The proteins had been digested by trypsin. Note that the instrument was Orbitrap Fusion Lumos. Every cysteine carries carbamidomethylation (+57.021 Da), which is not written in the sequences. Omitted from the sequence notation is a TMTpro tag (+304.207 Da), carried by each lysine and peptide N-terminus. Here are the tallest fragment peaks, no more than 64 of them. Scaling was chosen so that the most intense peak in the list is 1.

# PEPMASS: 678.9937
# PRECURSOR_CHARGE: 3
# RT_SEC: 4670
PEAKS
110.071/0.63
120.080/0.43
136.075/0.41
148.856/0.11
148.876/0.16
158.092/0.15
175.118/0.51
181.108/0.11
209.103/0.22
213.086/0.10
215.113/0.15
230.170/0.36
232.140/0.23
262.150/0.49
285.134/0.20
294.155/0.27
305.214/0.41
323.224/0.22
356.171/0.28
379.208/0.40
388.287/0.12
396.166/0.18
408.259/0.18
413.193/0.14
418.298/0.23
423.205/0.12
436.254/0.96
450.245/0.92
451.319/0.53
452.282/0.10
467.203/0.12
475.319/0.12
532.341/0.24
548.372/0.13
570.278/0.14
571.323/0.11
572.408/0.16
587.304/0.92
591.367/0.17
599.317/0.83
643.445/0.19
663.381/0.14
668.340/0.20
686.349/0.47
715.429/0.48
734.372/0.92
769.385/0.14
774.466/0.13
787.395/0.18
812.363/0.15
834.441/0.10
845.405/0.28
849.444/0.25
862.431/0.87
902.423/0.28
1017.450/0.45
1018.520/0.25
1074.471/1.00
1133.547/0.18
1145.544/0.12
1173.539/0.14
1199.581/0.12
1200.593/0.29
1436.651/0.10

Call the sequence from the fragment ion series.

At charge 3+, a precursor m/z of 678.9937 gives a neutral mass of 2033.959 Da.

Stepping through the y ions from the C-terminus, beginning from water plus a proton (19.018):
y1 175.118: +156.100 = R
y2 232.140: +57.022 = G
y3 379.208: +147.068 = F
y4 450.245: +71.037 = A
y5 587.304: +137.059 = H
y6 734.372: +147.068 = F
y7 862.431: +128.059 = Q
y ion 1018.520: +156.089 = a gap that fits R, or G + V (order open)
y ion 1133.547: +115.027 = D
y ion 1436.651: +303.104 = unidentified residues
MH+ - last y ion: 598.32 = a gap that fits F + M(+15.99), or M + Y, after taking off the terminal +304.21 (order open)

b series read N-terminus first; origin at a proton (1.007):
b1 436.254: +435.247 = M with the terminal +304.21
b2 599.317: +163.063 = Y
b3 686.349: +87.032 = S
b4 787.395: +101.046 = T
b5 902.423: +115.028 = D
b6 1017.450: +115.027 = D
b7 1074.471: +57.021 = G
b8 1173.539: +99.068 = V

matched_peptide = MYSTDDGVQFHAFGR; calculated_mass = 2033.959 Da.

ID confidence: 99%
Peak annotations:
- 110.07: H immonium
- 120.08: F immonium
- 136.08: Y immonium
- 158.09: y1-NH3
- 175.12: y1
- 181.11: int(HA-CO)
- 209.10: int(HA)
- 215.11: y2-NH3
- 232.14: y2
- 285.13: int(FH)
- 294.16: y5++
- 305.21: cleaved tag
- 356.17: int(FHA)
- 379.21: y3
- 408.26: a1
- 413.19: int(QFH)
- 423.21: y7-NH3++
- 436.25: b1
- 450.25: y4
- 570.28: y5-NH3
- 571.32: a2
- 587.30: y5
- 599.32: b2
- 668.34: b3-H2O
- 686.35: b3
- 734.37: y6
- 769.39: b4-H2O
- 787.40: b4
- 845.41: y7-NH3
- 862.43: y7
- 902.42: b5
- 1017.45: b6
- 1018.52: y9
- 1074.47: b7
- 1133.55: y10
- 1145.54: a8
- 1173.54: b8
- 1436.65: y13